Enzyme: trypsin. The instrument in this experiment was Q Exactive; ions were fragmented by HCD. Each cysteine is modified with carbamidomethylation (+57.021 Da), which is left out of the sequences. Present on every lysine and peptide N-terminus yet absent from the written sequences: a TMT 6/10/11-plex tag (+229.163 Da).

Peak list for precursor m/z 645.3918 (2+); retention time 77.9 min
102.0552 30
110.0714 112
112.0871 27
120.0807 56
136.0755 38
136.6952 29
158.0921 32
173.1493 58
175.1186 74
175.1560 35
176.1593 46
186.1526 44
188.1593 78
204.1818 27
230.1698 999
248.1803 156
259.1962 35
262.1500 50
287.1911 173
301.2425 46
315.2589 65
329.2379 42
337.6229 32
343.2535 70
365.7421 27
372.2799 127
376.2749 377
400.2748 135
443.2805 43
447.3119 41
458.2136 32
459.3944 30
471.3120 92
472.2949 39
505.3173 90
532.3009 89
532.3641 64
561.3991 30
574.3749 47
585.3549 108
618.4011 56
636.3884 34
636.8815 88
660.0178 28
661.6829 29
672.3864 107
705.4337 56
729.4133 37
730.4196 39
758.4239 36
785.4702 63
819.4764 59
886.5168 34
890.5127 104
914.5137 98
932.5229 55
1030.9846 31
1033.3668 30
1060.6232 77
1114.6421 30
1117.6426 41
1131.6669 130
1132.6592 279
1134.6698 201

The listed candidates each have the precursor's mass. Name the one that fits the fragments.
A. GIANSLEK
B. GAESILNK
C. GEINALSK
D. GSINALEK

A

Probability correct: 0.99
Peaks accounted for: intact tag (230.17); y1 (376.27); b1 (287.19); b2 (400.27); a2 (372.28); b4 (585.35); b5 (672.39); y6 (890.51); b7 (914.51); b3 (471.31); y2 (505.32); p-NH3++ (636.88); b6 (785.47); y5 (819.48); y4 (705.43); y3 (618.40); a1 (259.20); p-H2O++ (636.39); a7 (886.52); immonium E (102.06)